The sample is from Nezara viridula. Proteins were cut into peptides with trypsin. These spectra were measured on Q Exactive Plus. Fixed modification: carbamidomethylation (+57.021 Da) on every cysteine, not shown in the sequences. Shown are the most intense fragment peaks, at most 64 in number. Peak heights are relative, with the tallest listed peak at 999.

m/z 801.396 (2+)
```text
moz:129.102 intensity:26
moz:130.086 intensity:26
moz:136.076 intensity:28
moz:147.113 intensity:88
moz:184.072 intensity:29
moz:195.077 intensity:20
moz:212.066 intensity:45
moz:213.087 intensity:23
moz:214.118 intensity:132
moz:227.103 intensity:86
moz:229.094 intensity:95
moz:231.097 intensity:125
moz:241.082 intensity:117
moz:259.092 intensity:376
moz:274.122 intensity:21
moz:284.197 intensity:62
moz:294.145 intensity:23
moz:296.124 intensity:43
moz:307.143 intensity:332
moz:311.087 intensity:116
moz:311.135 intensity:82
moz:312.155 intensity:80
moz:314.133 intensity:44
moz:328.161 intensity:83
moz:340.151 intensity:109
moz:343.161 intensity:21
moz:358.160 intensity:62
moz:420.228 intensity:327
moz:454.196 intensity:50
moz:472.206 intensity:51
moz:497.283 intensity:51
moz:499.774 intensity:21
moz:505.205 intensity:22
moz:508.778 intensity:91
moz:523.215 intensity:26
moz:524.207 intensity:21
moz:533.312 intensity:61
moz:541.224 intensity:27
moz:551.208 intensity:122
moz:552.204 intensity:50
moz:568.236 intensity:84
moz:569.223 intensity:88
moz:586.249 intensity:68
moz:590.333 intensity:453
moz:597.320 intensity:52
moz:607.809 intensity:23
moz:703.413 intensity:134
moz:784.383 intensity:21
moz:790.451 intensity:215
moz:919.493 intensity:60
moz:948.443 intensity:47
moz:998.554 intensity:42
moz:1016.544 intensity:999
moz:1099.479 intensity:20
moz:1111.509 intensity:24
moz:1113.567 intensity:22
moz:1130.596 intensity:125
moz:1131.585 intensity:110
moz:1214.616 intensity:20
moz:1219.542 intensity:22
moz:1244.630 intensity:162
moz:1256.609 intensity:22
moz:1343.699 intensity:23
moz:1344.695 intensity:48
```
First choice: EEVNNPESIGILCK, 0.99
Backbone bonds with an ion: 12 of 13 | Protein: Importin N-terminal domain-containing protein (NEZAVI_LOCUS1864, A0A9P0H2X1) | Residues: 25-38 | Organism: Nezara viridula
Ions assigned: 147.11 y(1), 307.14 y(2), 420.23 y(3), 533.31 y(4), 590.33 y(5), 703.41 y(6), 790.45 y(7), 919.49 y(8), 1016.54 y(9), 508.78 y(9)^2, 1130.60 y(10), 1244.63 y(11), 1343.70 y(12), 259.09 b(2), 358.16 b(3), 472.21 b(4), 586.25 b(5), 129.10 y(1)-H2O, 130.09 y(1)-NH3, 499.77 y(9)-H2O^2, 1113.57 y(10)-NH3, 241.08 b(2)-H2O, 340.15 b(3)-H2O, 454.20 b(4)-H2O, 568.24 b(5)-H2O, 569.22 b(5)-NH3, 231.10 a(2), 214.12 int VN, 227.10 int PE, 229.09 int NN, 274.12 int LC, 284.20 int IGI, 296.12 int PES-H2O, 314.13 int PES, 328.16 int VNN, 343.16 int EVN, 597.32 int PESIGI